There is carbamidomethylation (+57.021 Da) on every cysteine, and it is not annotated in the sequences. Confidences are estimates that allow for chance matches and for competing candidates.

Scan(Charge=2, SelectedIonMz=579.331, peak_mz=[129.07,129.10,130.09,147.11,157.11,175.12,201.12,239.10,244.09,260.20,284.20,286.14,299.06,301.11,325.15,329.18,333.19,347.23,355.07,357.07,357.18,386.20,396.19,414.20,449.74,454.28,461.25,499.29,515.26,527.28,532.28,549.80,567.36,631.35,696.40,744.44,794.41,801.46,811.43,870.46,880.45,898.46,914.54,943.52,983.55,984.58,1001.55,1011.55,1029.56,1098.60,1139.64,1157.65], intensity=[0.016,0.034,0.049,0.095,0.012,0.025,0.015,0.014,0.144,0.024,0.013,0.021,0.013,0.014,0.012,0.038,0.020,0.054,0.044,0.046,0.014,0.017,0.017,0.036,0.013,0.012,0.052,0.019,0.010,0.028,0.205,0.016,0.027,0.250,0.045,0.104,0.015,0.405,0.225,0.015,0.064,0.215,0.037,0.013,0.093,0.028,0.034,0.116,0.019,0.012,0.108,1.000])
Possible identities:
* RPSLLEDSIK | 99%
PTMs: none | Formula: C50H88N14O17 | Stretches of unproven order: P2-L4
Explained peaks: y1-H2O = 129.10, y1-NH3 = 130.09, y1 = 147.11, y2 = 260.20, y3 = 347.23, b8^2 = 449.74, b4 = 454.28, b5 = 567.36, b6 = 696.40, b7-NH3 = 794.41, b7 = 811.43, b8-H2O = 880.45, b8 = 898.46, a9 = 983.55, y9 = 1001.55, b9 = 1011.55, p = 1157.65

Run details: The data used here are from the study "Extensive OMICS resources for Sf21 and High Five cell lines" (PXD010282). Species listed for the study: Spodoptera frugiperda and Trichoplusia ni. Experimental condition: strain: High Five; material: cells; extract: tryptic peptides, high pH reversed-phase prefractionated; method: MaxQuant Andromeda peak list, HCD FTMS. Proteins were subjected to digestion with trypsin. Processing: isotope clusters collapsed and converted to charge 1; other peaks left as measured.